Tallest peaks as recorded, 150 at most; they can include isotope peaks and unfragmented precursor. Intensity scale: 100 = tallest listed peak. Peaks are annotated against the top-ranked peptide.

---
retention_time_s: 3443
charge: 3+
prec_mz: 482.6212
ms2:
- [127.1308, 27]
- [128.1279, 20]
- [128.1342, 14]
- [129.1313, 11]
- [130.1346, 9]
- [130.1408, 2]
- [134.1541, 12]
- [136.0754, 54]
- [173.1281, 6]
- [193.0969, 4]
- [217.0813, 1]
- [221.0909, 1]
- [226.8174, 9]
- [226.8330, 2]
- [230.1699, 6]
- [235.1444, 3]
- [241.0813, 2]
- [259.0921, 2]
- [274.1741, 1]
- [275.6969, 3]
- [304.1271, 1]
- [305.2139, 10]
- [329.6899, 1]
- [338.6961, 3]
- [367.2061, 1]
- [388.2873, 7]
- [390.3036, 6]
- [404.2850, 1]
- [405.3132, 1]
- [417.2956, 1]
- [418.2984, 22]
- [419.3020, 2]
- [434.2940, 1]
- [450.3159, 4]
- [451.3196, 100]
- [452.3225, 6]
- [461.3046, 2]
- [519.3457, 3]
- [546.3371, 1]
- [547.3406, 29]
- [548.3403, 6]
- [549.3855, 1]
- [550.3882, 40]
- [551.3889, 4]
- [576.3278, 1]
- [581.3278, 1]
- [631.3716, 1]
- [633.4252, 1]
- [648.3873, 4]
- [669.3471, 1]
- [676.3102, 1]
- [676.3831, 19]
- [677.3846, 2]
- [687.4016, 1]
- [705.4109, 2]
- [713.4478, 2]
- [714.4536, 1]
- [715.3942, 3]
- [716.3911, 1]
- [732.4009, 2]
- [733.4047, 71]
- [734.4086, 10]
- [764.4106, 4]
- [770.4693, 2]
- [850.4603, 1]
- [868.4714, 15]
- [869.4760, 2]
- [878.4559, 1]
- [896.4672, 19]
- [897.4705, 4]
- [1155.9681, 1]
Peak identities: [(451.3196, "y1 +K[+304.2071]"), (550.3882, "y2 +V"), (275.6969, "y2++"), (713.4478, "y3 +Y"), (770.4693, "y4 +G"), (418.2984, "b1 +[+304.2071]-L"), (547.3406, "b2 +E"), (676.3831, "b3 +E"), (733.4047, "b4 +G"), (896.4672, "b5 +Y"), (434.2940, "y1-NH3"), (715.3942, "b4-H2O"), (878.4559, "b5-H2O"), (390.3036, "a1"), (519.3457, "a2"), (648.3873, "a3"), (705.4109, "a4"), (868.4714, "a5"), (193.0969, "internal GY-CO"), (221.0909, "internal GY"), (241.0813, "internal EE-H2O"), (259.0921, "internal EE"), (136.0754, "Y immonium"), (305.2139, "whole tag"), (127.1308, "reporter"), (128.1279, "reporter"), (128.1342, "reporter"), (129.1313, "reporter"), (130.1346, "reporter"), (130.1408, "reporter"), (134.1541, "reporter"), (419.3020, "b1 13C"), (452.3225, "y1 13C"), (548.3403, "b2 13C"), (551.3889, "y2 13C"), (677.3846, "b3 13C"), (714.4536, "y3 13C"), (716.3911, "b4-H2O 13C"), (734.4086, "b4 13C"), (869.4760, "a5 13C"), (897.4705, "b5 13C")]
Potential peptides:
- [+304.2071]-LEEGYVK[+304.2071] (99%)
Chemical formula: C54[13C]14H110N10[15N]4O19 | Monoisotopic mass: 1444.8423 Da | Precursor mass error: -0.3 ppm | Intensity explained: 90% | Bond coverage: 6 of 6 | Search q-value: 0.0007 | Order not fixed by the main ion series: none

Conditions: Digestion of the proteins employed trypsin. The mass spectrometer was Orbitrap Fusion Lumos.